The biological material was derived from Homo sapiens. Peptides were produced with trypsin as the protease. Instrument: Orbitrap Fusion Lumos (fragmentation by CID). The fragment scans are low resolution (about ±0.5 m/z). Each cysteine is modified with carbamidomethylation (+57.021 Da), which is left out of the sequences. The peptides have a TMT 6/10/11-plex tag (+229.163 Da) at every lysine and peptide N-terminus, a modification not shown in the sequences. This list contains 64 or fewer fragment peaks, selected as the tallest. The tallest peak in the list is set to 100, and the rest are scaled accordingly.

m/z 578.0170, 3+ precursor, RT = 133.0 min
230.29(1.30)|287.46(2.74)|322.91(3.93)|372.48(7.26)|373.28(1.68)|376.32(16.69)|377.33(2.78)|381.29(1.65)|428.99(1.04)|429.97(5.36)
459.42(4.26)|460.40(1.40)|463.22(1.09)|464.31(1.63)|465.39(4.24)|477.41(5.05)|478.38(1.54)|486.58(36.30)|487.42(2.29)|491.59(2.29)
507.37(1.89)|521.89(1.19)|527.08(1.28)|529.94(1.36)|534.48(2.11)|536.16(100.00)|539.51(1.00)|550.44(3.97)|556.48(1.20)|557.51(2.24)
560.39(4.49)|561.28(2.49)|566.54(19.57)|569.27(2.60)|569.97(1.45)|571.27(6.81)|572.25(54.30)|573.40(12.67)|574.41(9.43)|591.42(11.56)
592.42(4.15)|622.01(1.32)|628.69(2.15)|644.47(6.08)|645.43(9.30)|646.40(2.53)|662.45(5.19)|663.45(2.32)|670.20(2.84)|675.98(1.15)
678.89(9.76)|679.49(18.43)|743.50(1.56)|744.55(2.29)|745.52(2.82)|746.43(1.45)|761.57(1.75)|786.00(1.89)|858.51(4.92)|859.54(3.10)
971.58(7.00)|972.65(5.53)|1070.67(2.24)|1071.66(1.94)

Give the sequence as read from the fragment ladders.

Since the precursor at m/z 578.0170 has charge 3+, its neutral mass is 1731.029 Da.

The y series goes from the C-terminus, and its starting value is water plus a proton (19.018):
y1 376.32: +357.30 = K(+229.16)
y2 477.41: +101.09 = T
y3 591.42: +114.01 = N
y4 662.45: +71.03 = A
Taking the last y ion from MH+ leaves 1069.59 = residues not identified by this step

We read the b series from the N-terminus, starting from a proton (1.007):
b? 745.52: +744.51 = residues not identified by this step
b? 858.51: +112.99 = L/I
b? 971.58: +113.07 = L/I
b? 1070.67: +99.09 = V

Reading, N- to C-terminus: <gap 744.51>LLVANTK (unresolved stretches are given as masses). Each L may be isoleucine.

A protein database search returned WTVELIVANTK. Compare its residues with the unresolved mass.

744.51 Da is (+229.16)-WTVE, whose residues add up to 744.401.
The peptide's calculated mass is 1731.034 Da.

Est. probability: 99%
Peak annotations: 376.32 y_1, 477.41 y_2, 591.42 y_3, 662.45 y_4, 745.52 b_4, 858.51 b_5, 429.97 b_5++, 971.58 b_6, 486.58 b_6++, 1070.67 b_7, 536.16 b_7++, 678.89 b_10++, 459.42 y_2-H2O, 644.47 y_4-H2O, 645.43 y_4-NH3, 572.25 p-H2O+++, 377.33 y_1 iso1, 460.40 y_2-H2O iso1, 478.38 y_2 iso1, 592.42 y_3 iso1, 646.40 y_4-NH3 iso1, 663.45 y_4 iso1, 746.43 b_4 iso1, 859.54 b_5 iso1, 972.65 b_6 iso1